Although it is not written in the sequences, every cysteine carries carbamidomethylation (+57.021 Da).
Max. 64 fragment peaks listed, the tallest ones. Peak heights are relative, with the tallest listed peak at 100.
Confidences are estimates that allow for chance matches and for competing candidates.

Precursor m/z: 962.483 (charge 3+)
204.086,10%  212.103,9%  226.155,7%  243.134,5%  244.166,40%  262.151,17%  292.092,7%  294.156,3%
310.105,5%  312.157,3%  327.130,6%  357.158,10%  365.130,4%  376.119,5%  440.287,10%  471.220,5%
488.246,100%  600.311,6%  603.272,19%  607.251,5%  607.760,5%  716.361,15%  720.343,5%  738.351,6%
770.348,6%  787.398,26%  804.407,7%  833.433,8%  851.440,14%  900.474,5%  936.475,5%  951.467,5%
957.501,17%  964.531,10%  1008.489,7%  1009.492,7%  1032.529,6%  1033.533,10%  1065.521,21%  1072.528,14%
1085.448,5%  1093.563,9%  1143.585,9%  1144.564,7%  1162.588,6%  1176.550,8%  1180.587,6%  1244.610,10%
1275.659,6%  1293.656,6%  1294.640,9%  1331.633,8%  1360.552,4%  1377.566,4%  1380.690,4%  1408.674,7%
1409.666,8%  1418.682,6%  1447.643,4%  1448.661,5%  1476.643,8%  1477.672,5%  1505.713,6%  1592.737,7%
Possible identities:
- GHVGGAGTTIIESLSSSSTADGLAIDPESR: highly likely, 90%
Modified residues: none
Molecular formula: C119H197N35O48
Calculated monoisotopic mass: 2884.4050 Da
Matched intensity: 60%
Bonds covered: 20 of 29
Protein match: SRCR domain-containing protein (DPMN_012362, A0A9D4S2N5)
Position in protein: 178-207
Organism: Dreissena polymorpha
Measured neutral mass: 2884.427 Da
Residues whose order the peaks leave open: G1-V3, G4-T9, P27-E28, S29-R30
Ions assigned: 488.246 y4 | 787.398 y7 | 1065.521 y21-H2O²⁺ | 603.272 y5 | 262.151 y2 | 957.501 y9 | 716.361 y6 | 1072.528 y10 | 851.440 b10 | 964.531 b11 | 1244.610 y12 | 1143.585 y11 | 1093.563 b12 | 833.433 b10-H2O | 1331.633 y13 | 1009.492 y20-NH3²⁺ | 1592.737 y16 | 1293.656 b14 | 1162.588 b13-H2O | 738.351 b9 | 1275.659 b14-H2O | 1418.682 y14 | 1505.713 y15 | 1180.587 b13 | 471.220 y4-NH3 | 720.343 b9-H2O | 243.134 internal IE | 900.474 y8 | 1380.690 b15 | 294.156 b3

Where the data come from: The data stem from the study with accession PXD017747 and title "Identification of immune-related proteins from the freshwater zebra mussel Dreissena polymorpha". This sample is of Dreissena polymorpha origin. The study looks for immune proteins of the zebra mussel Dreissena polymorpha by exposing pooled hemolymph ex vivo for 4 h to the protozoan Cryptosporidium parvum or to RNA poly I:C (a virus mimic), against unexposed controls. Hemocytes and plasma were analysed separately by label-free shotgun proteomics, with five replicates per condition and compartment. Proteolysis was carried out with trypsin. Data acquired on Q Exactive HF.